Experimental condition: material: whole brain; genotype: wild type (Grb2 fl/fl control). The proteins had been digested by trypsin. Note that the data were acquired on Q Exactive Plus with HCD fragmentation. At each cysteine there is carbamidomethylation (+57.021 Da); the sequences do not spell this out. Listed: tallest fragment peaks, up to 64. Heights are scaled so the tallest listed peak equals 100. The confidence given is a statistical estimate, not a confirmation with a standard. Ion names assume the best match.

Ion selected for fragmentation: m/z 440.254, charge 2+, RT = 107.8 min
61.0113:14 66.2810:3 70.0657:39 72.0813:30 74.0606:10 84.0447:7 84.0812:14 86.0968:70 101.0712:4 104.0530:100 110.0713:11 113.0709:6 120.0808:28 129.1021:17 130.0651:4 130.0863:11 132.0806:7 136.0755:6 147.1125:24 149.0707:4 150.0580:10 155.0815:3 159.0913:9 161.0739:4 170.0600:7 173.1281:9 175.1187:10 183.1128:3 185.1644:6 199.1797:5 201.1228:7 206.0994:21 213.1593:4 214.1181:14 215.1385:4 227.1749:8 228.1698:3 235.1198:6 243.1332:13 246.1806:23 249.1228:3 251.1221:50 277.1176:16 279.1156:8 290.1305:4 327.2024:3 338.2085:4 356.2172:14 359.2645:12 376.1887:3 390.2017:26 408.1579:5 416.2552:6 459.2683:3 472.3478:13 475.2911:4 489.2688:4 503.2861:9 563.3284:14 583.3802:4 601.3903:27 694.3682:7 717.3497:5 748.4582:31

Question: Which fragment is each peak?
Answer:
147.1125,y1
246.1806,y2
359.2645,y3
472.3478,y4
601.3903,y5
748.4582,y6
279.1156,b2
408.1579,b3
129.1021,y1-H2O
130.0863,y1-NH3
228.1698,y2-H2O
583.3802,y5-H2O
251.1221,a2
185.1644,int LV-CO
199.1797,int LL-CO
213.1593,int LV
215.1385,int EL-CO
227.1749,int LL
243.1332,int EL
249.1228,int FE-CO
277.1176,int FE
338.2085,int ELL-H2O
356.2172,int ELL
390.2017,int FEL
503.2861,int FELL
72.0813,V immonium
84.0447,E-H2O immonium
84.0812,K-NH3 immonium
86.0968,L/I immonium
104.0530,M immonium
120.0808,F immonium

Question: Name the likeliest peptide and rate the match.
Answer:
1) MFELLVK: 98%

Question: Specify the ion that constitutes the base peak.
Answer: The m/z 104.0530 peak is M immonium, meaning the immonium ion of methionine.

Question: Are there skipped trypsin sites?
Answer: Zero missed sites.

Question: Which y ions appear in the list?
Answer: y1, y2, y3, y4, y5 and y6.

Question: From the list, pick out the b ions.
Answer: b2 and b3.